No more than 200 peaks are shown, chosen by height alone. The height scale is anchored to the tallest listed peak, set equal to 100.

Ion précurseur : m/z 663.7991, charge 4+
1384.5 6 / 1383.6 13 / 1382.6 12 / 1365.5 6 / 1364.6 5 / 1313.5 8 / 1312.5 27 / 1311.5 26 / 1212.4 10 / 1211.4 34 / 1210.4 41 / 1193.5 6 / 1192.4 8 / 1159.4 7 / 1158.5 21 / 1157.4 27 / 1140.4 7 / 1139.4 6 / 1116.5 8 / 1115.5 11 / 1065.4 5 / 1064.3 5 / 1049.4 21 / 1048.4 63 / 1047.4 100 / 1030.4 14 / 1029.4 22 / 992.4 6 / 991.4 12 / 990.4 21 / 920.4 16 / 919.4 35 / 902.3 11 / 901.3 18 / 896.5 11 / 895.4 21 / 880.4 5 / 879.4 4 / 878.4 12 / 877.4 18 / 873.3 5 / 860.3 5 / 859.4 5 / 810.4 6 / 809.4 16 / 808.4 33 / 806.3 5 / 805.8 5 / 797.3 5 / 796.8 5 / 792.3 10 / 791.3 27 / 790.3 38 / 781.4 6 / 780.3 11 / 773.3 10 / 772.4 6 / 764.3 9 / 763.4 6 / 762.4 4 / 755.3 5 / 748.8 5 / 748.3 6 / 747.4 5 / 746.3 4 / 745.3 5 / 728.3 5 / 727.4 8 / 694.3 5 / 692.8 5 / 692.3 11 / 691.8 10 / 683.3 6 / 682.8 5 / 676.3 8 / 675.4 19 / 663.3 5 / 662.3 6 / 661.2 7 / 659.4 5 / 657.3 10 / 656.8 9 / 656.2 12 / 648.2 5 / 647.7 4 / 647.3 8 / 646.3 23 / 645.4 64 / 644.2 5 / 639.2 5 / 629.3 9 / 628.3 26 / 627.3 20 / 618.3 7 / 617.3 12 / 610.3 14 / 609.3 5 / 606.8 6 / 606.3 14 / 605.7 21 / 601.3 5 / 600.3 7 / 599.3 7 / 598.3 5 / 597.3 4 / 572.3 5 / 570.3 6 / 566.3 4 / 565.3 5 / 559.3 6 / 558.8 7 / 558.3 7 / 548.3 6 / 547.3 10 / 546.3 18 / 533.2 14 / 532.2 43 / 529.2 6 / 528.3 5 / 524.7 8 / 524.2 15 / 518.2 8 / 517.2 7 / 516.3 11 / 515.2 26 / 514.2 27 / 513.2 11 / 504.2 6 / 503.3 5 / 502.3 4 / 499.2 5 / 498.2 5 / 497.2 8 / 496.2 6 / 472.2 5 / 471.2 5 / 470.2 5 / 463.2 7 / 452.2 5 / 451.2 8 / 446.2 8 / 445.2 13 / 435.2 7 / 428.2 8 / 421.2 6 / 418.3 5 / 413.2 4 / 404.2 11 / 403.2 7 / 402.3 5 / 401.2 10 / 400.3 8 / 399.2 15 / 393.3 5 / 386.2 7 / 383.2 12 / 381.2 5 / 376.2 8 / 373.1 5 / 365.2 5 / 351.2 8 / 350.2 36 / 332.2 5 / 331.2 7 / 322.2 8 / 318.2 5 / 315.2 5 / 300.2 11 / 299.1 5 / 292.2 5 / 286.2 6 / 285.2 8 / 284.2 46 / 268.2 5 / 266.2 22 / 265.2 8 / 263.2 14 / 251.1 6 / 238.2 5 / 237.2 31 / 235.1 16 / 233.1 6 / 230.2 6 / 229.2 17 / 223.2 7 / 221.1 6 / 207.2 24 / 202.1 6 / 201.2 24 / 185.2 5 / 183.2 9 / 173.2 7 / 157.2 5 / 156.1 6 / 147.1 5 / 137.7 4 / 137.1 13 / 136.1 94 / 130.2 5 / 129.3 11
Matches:
- KSDNSLYSFDLATYGAEDEFDHK 0.99
Formula: C117H166N28O43; Explained intensity: 49%; Cleavages seen: 20 of 22; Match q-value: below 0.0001; From protein: Argininosuccinate synthase (argG, Q117P0); Location: 356-378; Species: Trichodesmium erythraeum; Order taken from the database: K1-D3
Peak assignments: 136.1 Y immonium, 147.1 y1, 266.2 y2-H2O, 284.2 y2, 331.2 b3, 381.2 y3-H2O, 399.2 y3, 428.2 b4-NH3, 445.2 b4, 514.2 b5-H2O, 524.2 y9^2, 532.2 b5, 533.2 b5+i, 546.3 y4, 605.7 y10^2, 617.3 a6, 628.3 b6-NH3, 629.3 b6-NH3+i, 645.4 b6, 646.3 b6+i, 656.2 y11^2, 675.4 y5, 676.3 y5+i, 692.3 y12^2, 748.3 y13^2, 772.4 y6-H2O, 773.3 y6-NH3, 780.3 a7, 790.3 y6, 805.8 y14^2, 808.4 b7, 809.4 b7+i, 877.4 b8-H2O, 895.4 b8, 896.5 b8+i, 901.3 y7-H2O, 919.4 y7, 920.4 y7+i, 990.4 y8, 991.4 y8+i, 1029.4 y9-H2O, 1047.4 y9, 1048.4 y9+i, 1157.4 b10, 1158.5 b10+i, 1192.4 y10-H2O, 1210.4 y10, 1211.4 y10+i, 1311.5 y11, 1382.6 y12

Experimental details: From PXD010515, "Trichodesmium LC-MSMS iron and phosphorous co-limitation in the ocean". The sample under study is from Trichodesmium erythraeum IMS101. The sample: strain: IMS101. The protein sample was treated with trypsin for digestion. Instrument | Orbitrap Fusion. The fragment scans are low resolution (about ±0.5 m/z).